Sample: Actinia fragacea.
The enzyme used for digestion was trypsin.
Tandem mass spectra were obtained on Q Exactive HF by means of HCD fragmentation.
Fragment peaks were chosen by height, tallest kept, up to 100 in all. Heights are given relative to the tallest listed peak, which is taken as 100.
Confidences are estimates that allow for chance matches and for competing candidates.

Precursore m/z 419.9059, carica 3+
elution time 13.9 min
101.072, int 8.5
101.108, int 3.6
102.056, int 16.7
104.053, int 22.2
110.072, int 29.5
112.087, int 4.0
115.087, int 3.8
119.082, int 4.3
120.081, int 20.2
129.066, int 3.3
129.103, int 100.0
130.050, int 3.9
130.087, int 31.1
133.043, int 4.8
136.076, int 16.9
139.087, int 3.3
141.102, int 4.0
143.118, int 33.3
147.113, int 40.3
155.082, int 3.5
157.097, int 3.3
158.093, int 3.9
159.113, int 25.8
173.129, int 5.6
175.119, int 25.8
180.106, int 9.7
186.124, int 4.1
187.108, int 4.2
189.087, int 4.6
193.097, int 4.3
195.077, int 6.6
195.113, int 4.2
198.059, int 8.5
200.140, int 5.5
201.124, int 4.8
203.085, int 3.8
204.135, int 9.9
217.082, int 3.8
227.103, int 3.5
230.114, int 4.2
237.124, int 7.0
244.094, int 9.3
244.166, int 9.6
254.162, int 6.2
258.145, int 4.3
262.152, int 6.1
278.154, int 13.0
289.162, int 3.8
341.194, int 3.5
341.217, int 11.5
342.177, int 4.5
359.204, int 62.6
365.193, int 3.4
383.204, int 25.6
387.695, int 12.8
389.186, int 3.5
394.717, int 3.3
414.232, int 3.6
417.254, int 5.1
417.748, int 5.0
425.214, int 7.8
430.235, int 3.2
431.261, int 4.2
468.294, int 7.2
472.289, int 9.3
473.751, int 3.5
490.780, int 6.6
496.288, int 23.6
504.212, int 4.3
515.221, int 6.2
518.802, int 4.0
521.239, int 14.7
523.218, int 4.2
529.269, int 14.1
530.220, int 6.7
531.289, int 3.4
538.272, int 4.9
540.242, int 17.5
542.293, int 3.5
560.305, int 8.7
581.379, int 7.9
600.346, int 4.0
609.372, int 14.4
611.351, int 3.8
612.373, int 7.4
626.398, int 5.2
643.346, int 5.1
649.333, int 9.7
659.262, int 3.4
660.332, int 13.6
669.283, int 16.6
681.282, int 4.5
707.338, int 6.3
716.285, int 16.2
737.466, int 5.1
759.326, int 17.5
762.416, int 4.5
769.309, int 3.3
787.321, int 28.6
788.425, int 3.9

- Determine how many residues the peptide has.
  A total of 10 residues.

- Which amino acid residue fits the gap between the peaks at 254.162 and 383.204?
  A residue mass of 129.043, that of glutamate (E), matches the observed gap of 129.042.

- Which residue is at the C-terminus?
  K, lysine.

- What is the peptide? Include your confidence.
  RPEILKNEMK - 99%

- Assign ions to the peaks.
  129.103 y1-H2O | 147.113 y1 | 130.087 y1-NH3 | 383.204 b3 | 496.288 b4 | 104.053 Imm-M | 102.056 Imm-E | 521.239 y4 | 609.372 b5 | 278.154 y2 | 649.333 y5 | 581.379 a5 | 468.294 a4 | 490.780 b8 2+ | 254.162 b2 | 737.466 b6 | 417.254 b7-H2O 2+ | 417.748 b7-NH3 2+ | 762.416 y6 | 504.212 y4-NH3 | 112.087 Imm-R-NH3 | 101.108 Imm-K | 414.232 p-NH3 3+ | 542.293 y9-H2O 2+ | 389.186 y3-H2O | 365.193 b3-H2O
Probably mixed in: ERDEEGALPSR, 3+, precursor 420.21. Ions: 175.119 y1 | 262.152 y2 | 359.204 y3 | 472.289 y4 | 530.220 b4 | 600.346 y6 | 659.262 b5 | 716.285 b6 | 787.321 b7